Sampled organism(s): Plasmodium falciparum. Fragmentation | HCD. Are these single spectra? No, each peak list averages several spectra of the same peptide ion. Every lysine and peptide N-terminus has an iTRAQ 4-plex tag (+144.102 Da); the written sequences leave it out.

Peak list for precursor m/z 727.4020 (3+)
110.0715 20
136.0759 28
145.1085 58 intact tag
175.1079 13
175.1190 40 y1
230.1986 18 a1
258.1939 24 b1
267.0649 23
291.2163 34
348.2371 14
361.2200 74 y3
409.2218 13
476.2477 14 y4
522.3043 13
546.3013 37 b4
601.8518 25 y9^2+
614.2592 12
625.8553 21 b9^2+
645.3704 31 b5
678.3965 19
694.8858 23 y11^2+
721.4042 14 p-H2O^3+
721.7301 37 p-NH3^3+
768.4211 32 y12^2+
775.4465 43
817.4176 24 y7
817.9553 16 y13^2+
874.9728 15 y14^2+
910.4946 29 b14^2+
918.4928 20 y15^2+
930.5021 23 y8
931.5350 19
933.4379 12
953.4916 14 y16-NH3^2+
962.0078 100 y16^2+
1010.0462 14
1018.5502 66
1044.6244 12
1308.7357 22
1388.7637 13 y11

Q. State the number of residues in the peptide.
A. 17 amino acid residues.

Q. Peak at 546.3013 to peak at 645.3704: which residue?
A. Observed difference: 99.0691. Matching residue: valine (V). Residue mass: 99.0684.

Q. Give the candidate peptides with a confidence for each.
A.
- ISSNVFGEKLNNLDVSR, 99%